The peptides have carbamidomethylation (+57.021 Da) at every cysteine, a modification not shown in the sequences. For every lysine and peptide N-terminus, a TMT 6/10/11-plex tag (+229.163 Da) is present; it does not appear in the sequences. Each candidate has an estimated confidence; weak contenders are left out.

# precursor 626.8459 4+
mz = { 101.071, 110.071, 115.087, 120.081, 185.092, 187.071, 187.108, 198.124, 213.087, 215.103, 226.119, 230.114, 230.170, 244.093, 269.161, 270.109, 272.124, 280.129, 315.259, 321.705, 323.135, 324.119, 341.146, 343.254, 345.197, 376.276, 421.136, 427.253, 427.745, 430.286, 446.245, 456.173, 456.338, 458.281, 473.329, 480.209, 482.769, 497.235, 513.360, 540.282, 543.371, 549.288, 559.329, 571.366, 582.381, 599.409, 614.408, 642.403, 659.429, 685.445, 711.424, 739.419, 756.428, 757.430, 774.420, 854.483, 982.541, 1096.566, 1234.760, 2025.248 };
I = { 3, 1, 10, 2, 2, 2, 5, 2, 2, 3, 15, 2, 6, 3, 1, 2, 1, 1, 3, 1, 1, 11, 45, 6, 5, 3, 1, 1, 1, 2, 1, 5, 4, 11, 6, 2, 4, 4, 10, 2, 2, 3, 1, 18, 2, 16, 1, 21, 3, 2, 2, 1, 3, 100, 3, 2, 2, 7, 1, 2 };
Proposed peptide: ESLSQPGDFVLSVLSDQPK
Est. probability: 0.90
PTMs: only the fixed ones
Molecular formula: C106[13C]8H184N24[15N]2O36
Calculated mass: 2503.3576 Da
Matched intensity: 6%
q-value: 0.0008
From protein: Tyrosine-protein phosphatase non-receptor type 6 (PTPN6, P29350)
Residues: 137-155
Organism: Homo sapiens
Measured neutral mass: 2503.354 Da
Stretches of unproven order: E1-S2, S4-Q5, P6-Q17
Fragment annotation: 101.071 (Q immonium), 120.081 (F immonium), 230.170 (intact tag), 376.276 (y(1)), 446.245 (b(2)), 473.329 (y(2)), 559.329 (b(3)), 774.420 (b(5))

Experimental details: Sample: Homo sapiens. Conditions of this sample: material: esophageal biopsy; multiplexed: Barrett's esophagus, paired adjacent normal and non-Barrett's control biopsies. Protease for the digest: trypsin. Analysis was carried out on Q Exactive HF-X. Fragments with a clear isotope pattern were recalculated as singly charged ions.